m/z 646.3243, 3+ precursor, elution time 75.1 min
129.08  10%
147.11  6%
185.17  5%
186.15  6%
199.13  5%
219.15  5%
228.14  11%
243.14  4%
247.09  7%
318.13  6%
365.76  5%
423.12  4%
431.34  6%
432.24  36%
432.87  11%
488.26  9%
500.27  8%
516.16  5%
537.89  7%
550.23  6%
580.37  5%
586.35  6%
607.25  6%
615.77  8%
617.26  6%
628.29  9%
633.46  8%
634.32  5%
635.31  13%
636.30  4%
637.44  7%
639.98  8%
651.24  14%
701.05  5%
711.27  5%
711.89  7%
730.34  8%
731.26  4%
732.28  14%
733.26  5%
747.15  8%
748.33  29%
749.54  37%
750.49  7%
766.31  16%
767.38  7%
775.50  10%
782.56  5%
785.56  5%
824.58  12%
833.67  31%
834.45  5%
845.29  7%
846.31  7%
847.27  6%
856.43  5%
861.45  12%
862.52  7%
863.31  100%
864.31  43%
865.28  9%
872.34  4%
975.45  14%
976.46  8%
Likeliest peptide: NKFSGTILNVPDTSDNSK (confidence 0.99)
Molecular formula: C82H133N23O31
Monoisotopic mass: 1935.9538 Da
Matched intensity: 56%
From protein: Serine/threonine-protein kinase MRCK beta (Cdc42bpb, Q7TT50)
Neutral mass: 1935.951 Da
Ions assigned: y1-H2O (129.08), y1 (147.11), b2 (243.14), b6^2 (318.13), y8^2 (432.24), b9^2 (488.26), b10^2 (537.89), y5 (550.23), a6 (607.25), b6-H2O (617.26), b6 (635.31), b6 iso1 (636.30), y6 (651.24), b7-H2O (730.34), b7-H2O iso1 (731.26), b7 (748.33), y7 (766.31), y7 iso1 (767.38), y8-H2O (845.29), y8-NH3 (846.31), b8 (861.45), b8 iso1 (862.52), y8 (863.31), y8 iso1 (864.31), b9 (975.45), b9 iso1 (976.46)

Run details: Organism of origin: Mus musculus. Experimental condition: material: foetal testis; time: embryonic day 16.5; genotype: Spocd1 HA-tagged (Spocd1HA/+); treatment: benzonase; extract: anti-HA immunoprecipitation. The digestion used trypsin. Spectra were acquired by HCD fragmentation; the instrument was Orbitrap Fusion Lumos. Fragments were measured at unit resolution, so match them within 0.5 m/z.